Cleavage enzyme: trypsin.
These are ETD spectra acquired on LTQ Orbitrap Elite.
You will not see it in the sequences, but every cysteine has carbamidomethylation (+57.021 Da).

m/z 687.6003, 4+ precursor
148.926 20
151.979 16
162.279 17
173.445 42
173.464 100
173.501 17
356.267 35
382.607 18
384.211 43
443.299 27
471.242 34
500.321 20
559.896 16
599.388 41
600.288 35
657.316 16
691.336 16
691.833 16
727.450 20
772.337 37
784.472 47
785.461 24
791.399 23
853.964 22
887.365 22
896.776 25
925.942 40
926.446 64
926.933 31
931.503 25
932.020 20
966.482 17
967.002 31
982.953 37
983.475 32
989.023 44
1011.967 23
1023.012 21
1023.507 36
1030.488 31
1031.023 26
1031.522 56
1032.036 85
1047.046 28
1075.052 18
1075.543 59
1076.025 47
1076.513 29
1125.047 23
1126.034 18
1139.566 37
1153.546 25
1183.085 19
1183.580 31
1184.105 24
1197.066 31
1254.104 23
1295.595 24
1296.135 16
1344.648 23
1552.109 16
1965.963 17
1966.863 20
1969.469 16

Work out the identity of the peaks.
384.211: z3 +QPR, 471.242: z4 +S, 600.288: z5 +E, 657.316: z6 +G, 772.337: z7 +D, 887.365: z8 +D, 691.336: z12^2, 791.399: z14^2 +IS, 925.942: z17^2 +DPG, 982.953: z18^2 +N, 1125.047: z21^2 +VQG, 1153.546: z22^2 +G, 1197.066: z23^2 +S, 356.267: c3 +KPI, 443.299: c4 +S, 500.321: c5 +G, 599.388: c6 +V, 727.450: c7 +Q, 784.472: c8 +G, 931.503: c18^2, 989.023: c19^2 +D, 1075.052: c21^2 +DG, 1139.566: c22^2 +E, 1183.085: c23^2 +S, 691.833: z12^2 iso1, 926.446: z17^2 iso1, 1183.580: c23^2 iso1

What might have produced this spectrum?
KPISGVQGNDPGISLPQRDDGESQPR
How sure: high

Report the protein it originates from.
182 kDa tankyrase-1-binding protein (Tnks1bp1, P58871), residues 542 to 567.